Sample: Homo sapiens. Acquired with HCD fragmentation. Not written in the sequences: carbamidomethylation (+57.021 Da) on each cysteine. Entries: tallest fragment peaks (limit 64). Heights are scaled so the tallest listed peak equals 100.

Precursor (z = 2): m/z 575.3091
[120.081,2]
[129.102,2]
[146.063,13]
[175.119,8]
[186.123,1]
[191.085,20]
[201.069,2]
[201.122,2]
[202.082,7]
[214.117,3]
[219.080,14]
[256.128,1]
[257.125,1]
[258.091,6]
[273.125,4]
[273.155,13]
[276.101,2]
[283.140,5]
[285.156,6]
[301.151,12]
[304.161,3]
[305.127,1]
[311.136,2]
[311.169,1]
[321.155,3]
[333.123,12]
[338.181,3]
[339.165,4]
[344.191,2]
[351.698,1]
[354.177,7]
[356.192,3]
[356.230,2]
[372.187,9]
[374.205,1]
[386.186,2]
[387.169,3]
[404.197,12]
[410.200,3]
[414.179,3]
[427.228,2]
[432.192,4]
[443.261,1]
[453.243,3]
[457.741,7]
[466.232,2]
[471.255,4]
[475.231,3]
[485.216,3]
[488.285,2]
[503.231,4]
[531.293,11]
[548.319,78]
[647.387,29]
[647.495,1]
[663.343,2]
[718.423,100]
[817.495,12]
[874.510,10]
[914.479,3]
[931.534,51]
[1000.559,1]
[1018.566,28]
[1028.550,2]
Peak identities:
175.12	y1
338.18	y2
548.32	y4
647.39	y5
718.42	y6
817.50	y7
874.51	y8
931.53	y9
1018.57	y10
219.08	b2
276.10	b3
333.12	b4
432.19	b5
503.23	b6
321.16	y2-NH3
531.29	y4-NH3
1000.56	y10-H2O
201.07	b2-H2O
258.09	b3-H2O
414.18	b5-H2O
485.22	b6-H2O
191.09	a2
305.13	a4
404.20	a5
475.23	a6
202.08	internal-SGG
214.12	internal-GGV
285.16	internal-GGVA
301.15	internal-SGGV
374.21	internal-PLY
Possible sequences:
#1 MSGGVAVPLYR, 99%
Modified residues: none
Molecular formula: C51H84N14O14S
Monoisotopic mass: 1148.6012 Da
Error: +2.1 ppm
Bond coverage: 9 of 10
Order not fixed by the main ion series: P8-L9